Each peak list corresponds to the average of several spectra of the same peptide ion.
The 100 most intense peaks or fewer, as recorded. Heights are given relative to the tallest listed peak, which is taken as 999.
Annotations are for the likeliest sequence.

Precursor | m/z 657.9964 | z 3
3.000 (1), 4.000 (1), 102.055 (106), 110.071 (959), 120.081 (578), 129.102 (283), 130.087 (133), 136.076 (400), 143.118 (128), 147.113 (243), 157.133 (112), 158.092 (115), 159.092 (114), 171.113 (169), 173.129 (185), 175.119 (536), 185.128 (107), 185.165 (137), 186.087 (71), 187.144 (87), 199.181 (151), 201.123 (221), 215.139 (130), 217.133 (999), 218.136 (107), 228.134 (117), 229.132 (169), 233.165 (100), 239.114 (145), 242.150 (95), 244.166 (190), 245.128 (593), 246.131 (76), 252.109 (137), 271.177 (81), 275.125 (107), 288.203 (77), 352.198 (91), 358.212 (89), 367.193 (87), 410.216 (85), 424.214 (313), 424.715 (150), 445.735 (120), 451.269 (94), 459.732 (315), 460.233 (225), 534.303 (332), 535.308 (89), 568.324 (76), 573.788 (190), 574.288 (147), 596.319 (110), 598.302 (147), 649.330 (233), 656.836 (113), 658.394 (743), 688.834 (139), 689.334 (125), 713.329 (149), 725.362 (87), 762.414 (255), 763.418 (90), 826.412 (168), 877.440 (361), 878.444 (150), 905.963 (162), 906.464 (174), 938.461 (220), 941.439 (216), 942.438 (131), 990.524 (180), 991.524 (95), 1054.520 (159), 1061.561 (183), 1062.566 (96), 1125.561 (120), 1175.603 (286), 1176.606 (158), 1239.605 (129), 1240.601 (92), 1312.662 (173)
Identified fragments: 175.119 y1 +R, 288.203 y2 +L, 451.269 y3 +Y, 598.302 y4 +M[+15.9949], 713.329 y5 +D, 826.412 y6 +L, 941.439 y7 +D, 1054.520 y8 +L, 1125.561 y9 +A, 1239.605 y10 +N, 688.834 y11^2+ +H, 245.128 b2 +PF, 358.212 b3 +I, 596.319 b5 +TH, 367.193 b6^2+ +H, 424.214 b7^2+ +N, 459.732 b8^2+ +A, 573.788 b10^2+ +LD, 158.092 y1-NH3, 271.177 y2-NH3, 534.303 y4-CH4SO, 649.330 y5-CH4SO, 762.414 y6-CH4SO, 877.440 y7-CH4SO, 990.524 y8-CH4SO, 1061.561 y9-CH4SO, 1175.603 y10-CH4SO, 1312.662 y11-CH4SO, 656.836 y11-CH4SO^2+, 217.133 a2, 568.324 a5, 157.133 AL-CO internal, 185.128 AL internal, 186.087 NA internal, 187.144 IT-CO internal, 215.139 IT internal, 239.114 TH internal, 252.109 HN internal, 275.125 HH internal, 352.198 ITH internal, 110.071 H immonium, 120.081 F immonium, 136.076 Y immonium, 218.136 a2 M+1, 246.131 b2 M+1, 424.715 b7^2+ M+1, 460.233 b8^2+ M+1, 535.308 y4-CH4SO M+1, 574.288 b10^2+ M+1, 689.334 y11^2+ M+1, 763.418 y6-CH4SO M+1, 878.444 y7-CH4SO M+1, 942.438 y7 M+1, 991.524 y8-CH4SO M+1, 1062.566 y9-CH4SO M+1, 1176.606 y10-CH4SO M+1, 1240.601 y10 M+1
Shortlist:
#1 PFITHHNALDLDM[+15.9949]YLR (99%)
Intensity explained: 74% | Bond coverage: 13 of 15 | Order taken from the database: P1-F2, T4-H5

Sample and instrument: The biological material was derived from Escherichia coli. Ion dissociation was performed by HCD.